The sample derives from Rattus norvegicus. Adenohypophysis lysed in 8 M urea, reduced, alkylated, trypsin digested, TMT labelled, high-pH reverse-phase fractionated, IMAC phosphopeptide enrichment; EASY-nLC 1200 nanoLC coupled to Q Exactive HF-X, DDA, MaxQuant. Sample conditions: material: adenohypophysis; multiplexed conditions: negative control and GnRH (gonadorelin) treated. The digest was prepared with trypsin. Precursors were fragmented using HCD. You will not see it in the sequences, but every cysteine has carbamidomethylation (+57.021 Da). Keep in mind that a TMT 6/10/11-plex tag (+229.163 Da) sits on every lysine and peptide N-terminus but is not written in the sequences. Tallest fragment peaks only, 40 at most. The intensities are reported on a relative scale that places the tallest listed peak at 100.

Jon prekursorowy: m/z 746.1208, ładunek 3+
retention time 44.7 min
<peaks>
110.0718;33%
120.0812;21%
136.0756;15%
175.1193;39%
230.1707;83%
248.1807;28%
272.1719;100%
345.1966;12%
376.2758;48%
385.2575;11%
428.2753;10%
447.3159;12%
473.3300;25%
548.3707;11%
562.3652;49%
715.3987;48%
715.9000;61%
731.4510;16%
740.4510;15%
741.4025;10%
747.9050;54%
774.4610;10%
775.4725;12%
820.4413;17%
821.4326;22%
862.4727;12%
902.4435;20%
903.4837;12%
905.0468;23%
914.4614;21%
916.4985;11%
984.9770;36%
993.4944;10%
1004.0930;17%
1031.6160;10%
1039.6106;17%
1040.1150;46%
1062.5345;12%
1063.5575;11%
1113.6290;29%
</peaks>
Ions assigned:
175.12  y1
230.17  tag ion
428.28  b2
562.37  b6++
740.45  prec-NH3+++
774.46  y7
775.47  b10++
903.48  y8
905.05  y14++
1031.62  b15++
1113.63  y10
Plausible peptides:
  PTPQLKPIESSILAQR | very likely
Modifications: only the fixed ones
Matched intensity: 28%
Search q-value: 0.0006
From protein: Ribosomal protein S6 kinase alpha-1 (Rps6ka1, Q63531)
Position in protein: 710-725
Order not fixed by the main ion series: P1-T2, P3-K6, P7-I8, S11-Q15